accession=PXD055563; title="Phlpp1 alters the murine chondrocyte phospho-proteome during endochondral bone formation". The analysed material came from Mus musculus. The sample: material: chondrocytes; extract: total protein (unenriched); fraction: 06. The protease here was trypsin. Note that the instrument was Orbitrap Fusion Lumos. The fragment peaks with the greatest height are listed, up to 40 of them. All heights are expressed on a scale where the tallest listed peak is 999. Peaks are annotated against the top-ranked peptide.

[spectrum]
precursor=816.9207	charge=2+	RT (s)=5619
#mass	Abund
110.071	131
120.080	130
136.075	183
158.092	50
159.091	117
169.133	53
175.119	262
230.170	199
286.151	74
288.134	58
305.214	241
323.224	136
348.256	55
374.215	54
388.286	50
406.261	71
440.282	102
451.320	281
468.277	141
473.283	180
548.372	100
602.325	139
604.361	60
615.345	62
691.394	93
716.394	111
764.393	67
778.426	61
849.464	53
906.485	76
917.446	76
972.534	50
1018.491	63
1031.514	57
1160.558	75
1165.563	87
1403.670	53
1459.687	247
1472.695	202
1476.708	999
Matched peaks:
- 175.119: y1 +R
- 374.215: y3 +AQ
- 473.283: y4 +V
- 602.325: y5 +E
- 917.446: y7 +WE
- 1018.491: y8 +T
- 1165.563: y9 +F
- 468.277: b1 +[+304.2071]-Y
- 615.345: b2 +F
- 716.394: b3 +T
- 1031.514: b5 +WE
- 1160.558: b6 +E
- 158.092: y1-NH3
- 286.151: y2-NH3
- 440.282: a1
- 120.080: imm F
- 136.075: imm Y
- 159.091: imm W
- 305.214: tag ion
Call: [+304.2071]-YFTWEEVAQR (99%)
Modifications: a TMTpro tag on the N-terminus
Elemental formula: C70[13C]7H110N16[15N]2O21
Theoretical neutral mass: 1631.8268 Da
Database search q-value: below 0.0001
Order not fixed by the main ion series: W4-E5, A8-Q9